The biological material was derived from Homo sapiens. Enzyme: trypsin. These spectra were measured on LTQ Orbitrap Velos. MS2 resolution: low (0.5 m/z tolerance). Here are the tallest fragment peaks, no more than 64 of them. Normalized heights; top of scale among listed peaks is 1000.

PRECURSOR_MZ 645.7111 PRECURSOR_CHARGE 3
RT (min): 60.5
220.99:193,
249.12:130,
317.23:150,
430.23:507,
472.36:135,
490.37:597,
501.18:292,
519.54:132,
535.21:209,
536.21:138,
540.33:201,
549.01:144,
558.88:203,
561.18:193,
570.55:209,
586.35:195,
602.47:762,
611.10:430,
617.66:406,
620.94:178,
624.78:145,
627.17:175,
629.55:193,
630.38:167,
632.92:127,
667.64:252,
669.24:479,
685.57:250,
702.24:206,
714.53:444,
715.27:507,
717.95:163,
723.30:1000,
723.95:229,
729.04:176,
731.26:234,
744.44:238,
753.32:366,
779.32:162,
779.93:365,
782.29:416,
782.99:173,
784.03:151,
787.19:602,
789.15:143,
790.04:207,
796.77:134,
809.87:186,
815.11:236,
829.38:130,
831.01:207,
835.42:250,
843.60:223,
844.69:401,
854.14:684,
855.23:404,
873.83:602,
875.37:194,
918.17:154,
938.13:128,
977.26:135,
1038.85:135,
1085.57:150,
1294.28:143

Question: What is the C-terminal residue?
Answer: It is arginine (R).

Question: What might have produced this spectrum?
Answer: TFKIPDKQYVLTALAAR (very high)

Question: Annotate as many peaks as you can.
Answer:
y3 317.23
y4 430.23
y5 501.18
y6 602.47
y7 715.27
y11++ 617.66
y13++ 723.30
y14++ 779.93
b2 249.12
b4 490.37
b6 702.24
b9++ 561.18
b10++ 611.10
b11++ 667.64
b12++ 717.95
b13++ 753.32
b14++ 809.87
b13-H2O++ 744.44
a2 220.99

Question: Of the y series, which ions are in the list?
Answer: y3, y4, y5, y6, y7, y11, y13 and y14.

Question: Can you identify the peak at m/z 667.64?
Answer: The signal at m/z 667.64 corresponds to b11++, namely the first 11 residues (TFKIPDKQYVL), charge 2+.

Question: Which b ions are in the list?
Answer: b2, b4, b6, b9, b10, b11, b12, b13 and b14.

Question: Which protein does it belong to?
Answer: Spermatogenesis-defective protein 39 homolog (VIPAS39, Q9H9C1), residues 361 to 377.